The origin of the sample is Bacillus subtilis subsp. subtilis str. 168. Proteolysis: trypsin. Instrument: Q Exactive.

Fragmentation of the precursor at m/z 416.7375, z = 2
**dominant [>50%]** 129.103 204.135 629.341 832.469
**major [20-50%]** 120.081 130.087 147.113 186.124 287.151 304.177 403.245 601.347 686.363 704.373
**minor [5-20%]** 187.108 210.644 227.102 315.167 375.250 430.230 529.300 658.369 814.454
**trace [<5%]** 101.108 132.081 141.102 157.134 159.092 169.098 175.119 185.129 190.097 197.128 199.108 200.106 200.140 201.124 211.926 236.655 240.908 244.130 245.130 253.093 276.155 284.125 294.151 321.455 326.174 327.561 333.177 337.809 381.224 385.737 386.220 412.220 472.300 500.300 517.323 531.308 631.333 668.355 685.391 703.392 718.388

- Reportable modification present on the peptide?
  No modifications to list.

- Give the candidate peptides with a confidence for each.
  FRVPEGK
Est. probability: 99%
Other contenders: none

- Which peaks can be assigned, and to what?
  {"imm(K)": 101.108, "imm(F)": 120.081, "y1-H2O": 129.103, "y1-NH3": 130.087, "y1": 147.113, "y2-H2O": 186.124, "y2-NH3": 187.108, "internal VP": 197.128, "internal PE-CO": 199.108, "y2": 204.135, "internal PE": 227.102, "internal PEG": 284.125, "b2-NH3": 287.151, "b2": 304.177, "y3-H2O": 315.167, "internal VPE": 326.174, "y3": 333.177, "a3": 375.250, "b3-NH3": 386.220, "b3": 403.245, "y4-H2O": 412.220, "y4": 430.230, "a4": 472.300, "b4": 500.300, "y5": 529.300, "a5": 601.347, "b5": 629.341, "a6": 658.369, "b6-H2O": 668.355, "b6": 686.363, "parent": 832.469}

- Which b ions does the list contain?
  b2, b3, b4, b5 and b6.

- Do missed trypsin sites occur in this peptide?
  Count: 1. Location: after R2.